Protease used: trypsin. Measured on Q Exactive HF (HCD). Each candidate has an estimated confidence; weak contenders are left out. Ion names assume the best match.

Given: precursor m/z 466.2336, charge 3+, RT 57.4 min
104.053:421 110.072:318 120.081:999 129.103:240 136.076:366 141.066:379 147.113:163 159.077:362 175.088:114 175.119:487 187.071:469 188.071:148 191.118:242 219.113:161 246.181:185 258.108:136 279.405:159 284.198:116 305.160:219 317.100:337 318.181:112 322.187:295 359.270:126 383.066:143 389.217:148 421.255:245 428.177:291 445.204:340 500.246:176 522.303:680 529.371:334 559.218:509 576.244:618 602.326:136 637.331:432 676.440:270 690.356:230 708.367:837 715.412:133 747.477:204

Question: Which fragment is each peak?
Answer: imm(M) 104.053, imm(F) 120.081, int(AD-CO) 159.077, y1 175.119, int(AD) 187.071, y2-NH3 305.160, y2 322.187, y3 421.255, b4-NH3 428.177, b4 445.204, y4 522.303, b5-NH3 559.218, b5 576.244, y5 637.331, y6-H2O 690.356, y6 708.367

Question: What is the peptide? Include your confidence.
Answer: KSDNMIADTVFR, probability 0.99

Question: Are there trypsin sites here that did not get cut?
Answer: 1 in total, after K1.

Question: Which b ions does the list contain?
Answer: b4 and b5.

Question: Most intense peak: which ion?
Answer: The peak at m/z 120.081 is the ion imm(F), which here means the immonium ion of phenylalanine.